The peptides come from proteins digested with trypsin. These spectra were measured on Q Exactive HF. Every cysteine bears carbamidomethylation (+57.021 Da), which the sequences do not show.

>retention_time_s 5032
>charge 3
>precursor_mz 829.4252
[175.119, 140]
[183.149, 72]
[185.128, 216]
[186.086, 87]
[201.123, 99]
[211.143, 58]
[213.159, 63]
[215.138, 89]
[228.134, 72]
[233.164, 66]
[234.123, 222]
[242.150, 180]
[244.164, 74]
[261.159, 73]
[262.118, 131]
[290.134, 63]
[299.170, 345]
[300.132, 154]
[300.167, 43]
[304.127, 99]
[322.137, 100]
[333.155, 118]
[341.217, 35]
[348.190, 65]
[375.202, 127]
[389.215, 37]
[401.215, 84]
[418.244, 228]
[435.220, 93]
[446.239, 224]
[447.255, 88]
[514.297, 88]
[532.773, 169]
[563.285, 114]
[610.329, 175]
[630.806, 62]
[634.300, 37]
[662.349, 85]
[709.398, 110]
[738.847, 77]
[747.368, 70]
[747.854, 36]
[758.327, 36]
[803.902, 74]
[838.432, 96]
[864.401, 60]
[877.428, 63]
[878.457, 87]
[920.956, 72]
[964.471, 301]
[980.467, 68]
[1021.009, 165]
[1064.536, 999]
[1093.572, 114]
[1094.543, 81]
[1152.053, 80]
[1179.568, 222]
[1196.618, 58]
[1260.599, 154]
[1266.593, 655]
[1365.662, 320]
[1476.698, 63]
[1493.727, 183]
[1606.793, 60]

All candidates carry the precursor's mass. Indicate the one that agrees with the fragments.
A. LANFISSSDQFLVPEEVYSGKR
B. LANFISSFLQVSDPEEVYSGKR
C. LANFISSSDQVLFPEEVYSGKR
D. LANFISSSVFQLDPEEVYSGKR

(B)
Count the b and y ions that match: 14 for A, 21 for B, 14 for C and 15 for D.

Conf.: almost certain, 99%
Identified fragments: 1064.536 is y9, 1266.593 is y11, 299.170 is b3, 1365.662 is y12, 964.471 is y17++, 418.244 is a4, 446.239 is b4, 234.123 is NF-CO internal, 1179.568 is y10, 185.128 is b2, 1493.727 is y13, 242.150 is LQ internal, 610.329 is y5, 532.773 is y9++, 1021.009 is y18++, 175.119 is y1, 262.118 is NF internal, 375.202 is NFI internal, 333.155 is ANF internal, 709.398 is y6, 322.137 is SSF internal, 201.123 is IS internal, 304.127 is SSF-H2O internal, 838.432 is y7, 435.220 is FISS internal, 186.086 is AN internal, 1094.543 is y19++, 738.847 is y13-NH3++, 803.902 is y14++, 261.159 is FI internal, 920.956 is y16++, 228.134 is QV internal, 747.368 is y13++, 233.164 is FI-CO internal, 348.190 is FIS internal, 877.428 is y15++, 1476.698 is y13-NH3, 1606.793 is y14, 389.215 is FLQ internal, 341.217 is LQV internal